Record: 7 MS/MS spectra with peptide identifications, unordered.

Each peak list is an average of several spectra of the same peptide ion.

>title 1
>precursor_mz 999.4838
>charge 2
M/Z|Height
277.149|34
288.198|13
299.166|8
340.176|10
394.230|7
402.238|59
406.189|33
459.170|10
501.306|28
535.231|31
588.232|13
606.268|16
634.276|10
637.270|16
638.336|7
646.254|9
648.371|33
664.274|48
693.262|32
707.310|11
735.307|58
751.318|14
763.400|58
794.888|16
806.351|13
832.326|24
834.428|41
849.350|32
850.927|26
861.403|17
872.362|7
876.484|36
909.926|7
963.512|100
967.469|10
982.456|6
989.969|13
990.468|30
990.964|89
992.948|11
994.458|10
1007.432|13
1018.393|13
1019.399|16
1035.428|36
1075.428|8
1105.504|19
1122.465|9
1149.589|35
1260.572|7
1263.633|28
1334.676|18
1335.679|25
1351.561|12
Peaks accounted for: 288.198 is y2; 402.238 is y3; 501.306 is y4; 648.371 is y5; 763.400 is y6; 876.484 is y7; 963.512 is y8; 1149.589 is y9; 1263.633 is y10; 1334.676 is y11; 861.403 is y14(2+); 277.149 is b2; 406.189 is b3; 535.231 is b4; 664.274 is b5; 735.307 is b6; 849.350 is b7; 1035.428 is b8; 1122.465 is b9; 646.254 is b5-H2O; 832.326 is b7-NH3; 1018.393 is b8-NH3; 707.310 is a6; 1007.432 is a8; 990.468 is precursor-H2O(2+); 990.964 is precursor-NH3(2+); 459.170 is int EEEA; 1019.399 is b8-NH3 isotope; 1335.679 is y11 isotope
Sequences that fit:
1. YLEEEANWSLDFVNIR 99%

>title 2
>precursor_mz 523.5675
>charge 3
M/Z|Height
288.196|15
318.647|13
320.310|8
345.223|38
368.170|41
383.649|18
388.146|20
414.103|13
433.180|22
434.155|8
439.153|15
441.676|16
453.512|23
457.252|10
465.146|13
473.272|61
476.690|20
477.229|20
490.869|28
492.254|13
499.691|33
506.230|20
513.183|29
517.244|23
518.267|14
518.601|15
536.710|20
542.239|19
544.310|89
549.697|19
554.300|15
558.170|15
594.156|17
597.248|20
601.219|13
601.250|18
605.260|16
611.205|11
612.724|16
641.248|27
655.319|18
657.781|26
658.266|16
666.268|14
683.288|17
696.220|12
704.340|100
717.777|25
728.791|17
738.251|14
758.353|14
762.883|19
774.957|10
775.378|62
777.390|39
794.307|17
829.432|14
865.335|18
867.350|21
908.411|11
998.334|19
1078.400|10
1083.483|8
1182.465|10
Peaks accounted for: 288.196 is y2; 345.223 is y3; 473.272 is y4; 544.310 is y5; 704.340 is y6; 775.378 is y7; 601.250 is y10(2+); 368.170 is b3; 794.307 is b6; 865.335 is b7; 433.180 is b7(2+); 513.183 is b8(2+); 612.724 is b10(2+); 641.248 is b11(2+); 758.353 is y7-NH3; 657.781 is y11-H2O(2+); 658.266 is y11-NH3(2+); 1078.400 is b9-H2O; 558.170 is int MHC(+57.02)E
Sequences that fit:
1. VHMHC(+57.02)EAC(+57.02)AQGIR 99%

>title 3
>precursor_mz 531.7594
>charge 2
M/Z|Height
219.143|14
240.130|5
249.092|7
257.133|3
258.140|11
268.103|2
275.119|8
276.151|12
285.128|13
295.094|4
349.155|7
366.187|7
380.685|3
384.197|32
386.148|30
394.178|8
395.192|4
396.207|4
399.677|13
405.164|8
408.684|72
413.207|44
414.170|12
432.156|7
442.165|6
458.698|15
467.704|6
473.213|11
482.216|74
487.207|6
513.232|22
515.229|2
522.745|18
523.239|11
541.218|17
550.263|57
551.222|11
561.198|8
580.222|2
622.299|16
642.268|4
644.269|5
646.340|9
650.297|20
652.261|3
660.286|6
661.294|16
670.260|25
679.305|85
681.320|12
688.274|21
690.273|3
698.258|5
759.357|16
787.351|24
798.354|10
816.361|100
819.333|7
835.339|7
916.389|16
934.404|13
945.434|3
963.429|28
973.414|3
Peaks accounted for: 276.151 is y2; 413.207 is y3; 550.263 is y4; 679.305 is y5; 816.361 is y6; 408.684 is y6(2+); 963.429 is y7; 482.216 is y7(2+); 384.197 is b3; 513.232 is b4; 650.297 is b5; 787.351 is b6; 394.178 is b6(2+); 916.389 is b7; 458.698 is b7(2+); 258.140 is y2-H2O; 395.192 is y3-H2O; 661.294 is y5-H2O; 798.354 is y6-H2O; 399.677 is y6-H2O(2+); 473.213 is y7-H2O(2+); 366.187 is b3-H2O; 219.143 is a2; 622.299 is a5; 759.357 is a6; 522.745 is precursor-H2O(2+); 523.239 is precursor-NH3(2+); 257.133 is int FH-CO; 275.119 is int HH; 285.128 is int FH; 414.170 is int FHE; 541.218 is int HEHH; 551.222 is int FHEH
Sequences that fit:
1. VFHEHHEK 99%

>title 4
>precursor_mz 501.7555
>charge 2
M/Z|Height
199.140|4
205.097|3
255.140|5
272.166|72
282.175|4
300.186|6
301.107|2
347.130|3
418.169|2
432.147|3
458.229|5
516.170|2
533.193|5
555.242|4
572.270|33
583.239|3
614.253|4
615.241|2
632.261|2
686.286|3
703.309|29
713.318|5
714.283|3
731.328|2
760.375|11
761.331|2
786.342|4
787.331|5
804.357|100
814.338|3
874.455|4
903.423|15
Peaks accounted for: 272.166 is y2; 458.229 is y4; 572.270 is y5; 703.309 is y6; 804.357 is y7; 903.423 is y8; 199.140 is b2; 300.186 is b3; 731.328 is b7; 255.140 is y2-NH3; 555.242 is y5-NH3; 686.286 is y6-NH3; 786.342 is y7-H2O; 787.331 is y7-NH3; 282.175 is b3-H2O; 713.318 is b7-H2O; 301.107 is int NAD; 347.130 is int TMN; 418.169 is int TMNA; 432.147 is int MNAD
Sequences that fit:
1. VVTMNADPR 99%

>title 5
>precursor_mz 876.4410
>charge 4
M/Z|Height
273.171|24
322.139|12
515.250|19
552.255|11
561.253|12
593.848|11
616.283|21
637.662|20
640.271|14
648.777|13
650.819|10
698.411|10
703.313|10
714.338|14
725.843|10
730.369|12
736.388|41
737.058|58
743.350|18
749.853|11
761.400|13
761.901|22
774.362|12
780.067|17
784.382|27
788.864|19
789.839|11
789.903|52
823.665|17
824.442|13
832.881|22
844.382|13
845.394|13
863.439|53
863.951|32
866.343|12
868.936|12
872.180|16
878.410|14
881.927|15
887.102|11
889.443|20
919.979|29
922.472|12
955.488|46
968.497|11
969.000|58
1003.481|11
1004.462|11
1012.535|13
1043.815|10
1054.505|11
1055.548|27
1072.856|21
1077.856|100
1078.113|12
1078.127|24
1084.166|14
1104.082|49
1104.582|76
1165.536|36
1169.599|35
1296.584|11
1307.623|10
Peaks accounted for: 743.350 is y7; 761.400 is y14(2+); 789.903 is y15(2+); 863.439 is y16(2+); 919.979 is y17(2+); 955.488 is y18(2+); 1055.548 is y20(2+); 1104.082 is y21(2+); 736.388 is y21(3+); 1169.599 is y22(2+); 780.067 is y22(3+); 887.102 is y25(3+); 515.250 is b5; 616.283 is b6; 844.382 is b8; 1165.536 is b11; 1296.584 is b12; 648.777 is b12(2+); 832.881 is b16(2+); 889.443 is b17(2+); 1077.856 is b31(3+); 640.271 is b12-NH3(2+); 788.864 is b15-NH3(2+); 872.180 is precursor-NH3(4+); 322.139 is int GTY; 761.901 is y14(2+) isotope; 845.394 is b8 isotope; 863.951 is y16(2+) isotope; 1104.582 is y21(2+) isotope
Sequences that fit:
1. VDKDGTLDGTYMPSLALFGGHRPLAFLDGADPR 90%

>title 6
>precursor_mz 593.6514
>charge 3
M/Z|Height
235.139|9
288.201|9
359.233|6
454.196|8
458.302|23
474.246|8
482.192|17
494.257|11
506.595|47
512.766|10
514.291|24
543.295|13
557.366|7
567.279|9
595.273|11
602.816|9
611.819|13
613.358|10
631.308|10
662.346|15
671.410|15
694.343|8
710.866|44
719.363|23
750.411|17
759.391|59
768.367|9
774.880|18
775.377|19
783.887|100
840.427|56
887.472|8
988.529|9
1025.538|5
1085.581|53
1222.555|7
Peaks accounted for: 288.201 is y2; 359.233 is y3; 458.302 is y4; 557.366 is y5; 671.410 is y6; 988.529 is y9; 1085.581 is y10; 543.295 is y10(2+); 611.819 is y11(2+); 662.346 is y12(2+); 719.363 is y13(2+); 783.887 is y14(2+); 840.427 is y15(2+); 694.343 is b6; 1222.555 is b11; 602.816 is y11-H2O(2+); 774.880 is y14-H2O(2+); 775.377 is y14-NH3(2+); 482.192 is int ENTH
Sequences that fit:
1. VLENTHPSTENVVAIR 99%

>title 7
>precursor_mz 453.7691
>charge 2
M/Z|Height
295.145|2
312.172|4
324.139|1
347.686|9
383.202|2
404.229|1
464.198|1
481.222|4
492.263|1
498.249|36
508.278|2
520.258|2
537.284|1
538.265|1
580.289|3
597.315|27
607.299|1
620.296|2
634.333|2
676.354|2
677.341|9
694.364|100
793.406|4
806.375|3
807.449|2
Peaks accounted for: 312.172 is y2; 498.249 is y3; 597.315 is y4; 694.364 is y5; 347.686 is y5(2+); 807.449 is y6; 404.229 is y6(2+); 295.145 is y2-NH3; 481.222 is y3-NH3; 580.289 is y4-NH3; 677.341 is y5-NH3; 324.139 is int WH; 383.202 is int PVW; 520.258 is int PVWH
Sequences that fit:
1. VLPVWHR 99%

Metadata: The sample derives from Zea mays. Fragmentation technique: CID.